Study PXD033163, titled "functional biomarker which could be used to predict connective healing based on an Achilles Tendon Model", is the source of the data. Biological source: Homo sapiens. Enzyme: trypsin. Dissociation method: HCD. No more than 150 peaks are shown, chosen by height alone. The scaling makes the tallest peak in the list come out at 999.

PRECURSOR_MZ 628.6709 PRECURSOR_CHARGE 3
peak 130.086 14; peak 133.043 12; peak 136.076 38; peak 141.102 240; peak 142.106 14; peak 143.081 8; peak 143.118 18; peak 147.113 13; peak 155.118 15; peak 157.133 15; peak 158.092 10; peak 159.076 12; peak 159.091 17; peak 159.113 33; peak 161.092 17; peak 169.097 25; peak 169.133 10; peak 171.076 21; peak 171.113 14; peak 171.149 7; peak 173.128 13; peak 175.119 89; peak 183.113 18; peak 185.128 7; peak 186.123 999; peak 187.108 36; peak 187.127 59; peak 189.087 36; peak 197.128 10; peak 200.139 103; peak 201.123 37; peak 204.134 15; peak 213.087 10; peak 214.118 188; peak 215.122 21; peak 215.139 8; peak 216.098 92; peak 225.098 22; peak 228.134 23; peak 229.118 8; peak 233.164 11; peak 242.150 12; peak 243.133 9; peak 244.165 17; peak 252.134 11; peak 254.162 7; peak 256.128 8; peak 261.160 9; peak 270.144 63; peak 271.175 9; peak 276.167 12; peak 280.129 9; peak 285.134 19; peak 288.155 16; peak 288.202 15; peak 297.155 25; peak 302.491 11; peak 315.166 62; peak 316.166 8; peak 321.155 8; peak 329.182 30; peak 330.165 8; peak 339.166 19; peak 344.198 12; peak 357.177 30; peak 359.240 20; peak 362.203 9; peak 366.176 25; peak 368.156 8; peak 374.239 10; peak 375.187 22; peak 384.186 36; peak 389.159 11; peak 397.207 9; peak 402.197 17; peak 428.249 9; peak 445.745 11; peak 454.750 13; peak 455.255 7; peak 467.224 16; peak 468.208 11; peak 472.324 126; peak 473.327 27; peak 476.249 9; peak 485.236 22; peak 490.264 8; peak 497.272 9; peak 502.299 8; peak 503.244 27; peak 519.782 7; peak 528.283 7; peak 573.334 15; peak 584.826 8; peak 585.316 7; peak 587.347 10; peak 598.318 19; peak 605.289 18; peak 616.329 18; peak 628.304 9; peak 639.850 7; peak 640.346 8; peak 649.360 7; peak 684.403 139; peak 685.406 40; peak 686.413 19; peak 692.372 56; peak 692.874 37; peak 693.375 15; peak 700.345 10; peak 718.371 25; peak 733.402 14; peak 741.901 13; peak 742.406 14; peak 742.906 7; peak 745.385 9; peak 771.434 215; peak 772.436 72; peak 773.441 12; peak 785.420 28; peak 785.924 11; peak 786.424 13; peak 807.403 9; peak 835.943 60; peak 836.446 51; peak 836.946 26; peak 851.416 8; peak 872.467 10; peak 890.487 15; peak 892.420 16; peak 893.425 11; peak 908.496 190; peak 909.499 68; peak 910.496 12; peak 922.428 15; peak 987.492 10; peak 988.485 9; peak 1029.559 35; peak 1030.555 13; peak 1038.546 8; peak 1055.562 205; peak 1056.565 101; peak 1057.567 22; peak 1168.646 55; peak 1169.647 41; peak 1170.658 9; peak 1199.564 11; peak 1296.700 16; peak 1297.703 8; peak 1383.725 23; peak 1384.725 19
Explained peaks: y1 +R 175.119, y2 +I 288.202, y3 +A 359.240, y4 +L 472.324, y5 +D 587.347, y6 +P 684.403, y7 +S 771.434, y8 +H 908.496, y8²⁺ 454.750, y9 +F 1055.562, y9²⁺ 528.283, y10 +I 1168.646, y10²⁺ 584.826, y11 +Q 1296.700, y12 +S 1383.725, y12²⁺ 692.372, y13²⁺ +V 741.901, y14²⁺ +S 785.420, y15²⁺ +T 835.943, b2 +[Carbamidomethyl]-GV 214.118, b3 +T 315.166, b4 +S 402.197, y1-NH3 158.092, y2-NH3 271.175, y8-H2O 890.487, y8-H2O²⁺ 445.745, y11-H2O²⁺ 639.850, y11-NH3²⁺ 640.346, b3-H2O 297.155, b4-H2O 384.186, a2 186.123, internal-LA-CO 157.133, internal-SV-CO 159.113, internal-TS-CO 161.092, internal-SV-H2O 169.097, internal-TS-H2O 171.076, internal-VT-CO 173.128, internal-VT-H2O 183.113, internal-LA 185.128, internal-SV 187.108, internal-TS 189.087, internal-VT 201.123, internal-PD 213.087, internal-SQ 216.098, internal-HS 225.098, internal-DL 229.118, internal-IF-CO 233.164, internal-QI 242.150, internal-IF 261.160, internal-VTS-H2O 270.144, internal-FH 285.134, internal-VTS 288.155, internal-SQI 329.182, internal-TSVS 375.187, internal-PDLA 397.207, internal-VSQI 428.249, internal-SQIF 476.249, a2 iso1 187.127, b2 iso1 215.122, b3 iso1 316.166, y8²⁺ iso1 455.255, y4 iso1 473.327, y6 iso1 685.406, y6 iso2 686.413, y12²⁺ iso1 692.874, y12²⁺ iso2 693.375, y13²⁺ iso1 742.406, y13²⁺ iso2 742.906, y7 iso1 772.436, y7 iso2 773.441, y14²⁺ iso1 785.924, y14²⁺ iso2 786.424, y15²⁺ iso1 836.446, y15²⁺ iso2 836.946, y8 iso1 909.499, y8 iso2 910.496, y9 iso1 1056.565, y9 iso2 1057.567, y10 iso1 1169.647, y10 iso2 1170.658, y11 iso1 1297.703, y12 iso1 1384.725
Proposed peptide: [Carbamidomethyl]-GVTSVSQIFHSPDLAIR
Assignment confidence: 70%